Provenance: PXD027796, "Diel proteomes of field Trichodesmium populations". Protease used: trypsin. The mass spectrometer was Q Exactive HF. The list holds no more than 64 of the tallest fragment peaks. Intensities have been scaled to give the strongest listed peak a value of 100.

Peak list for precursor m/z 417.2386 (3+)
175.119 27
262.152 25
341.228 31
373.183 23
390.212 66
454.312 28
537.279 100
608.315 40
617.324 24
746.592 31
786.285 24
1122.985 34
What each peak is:
ion	m/z
y1	175.119
y2	262.152
y3	390.212
y4	537.279
y5	608.315
b3	341.228
b4	454.312
y3-NH3	373.183
Ranked matches: {"RLALSTAFQSR": "99%"}
Modified residues: none | Formula: C54H92N18O16 | Theoretical neutral mass: 1248.6939 Da | Mass error: +0.1 ppm | Matched intensity: 75% | Bonds covered: 7 of 10 | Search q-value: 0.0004 | Order taken from the database: R1-A3, S5-T6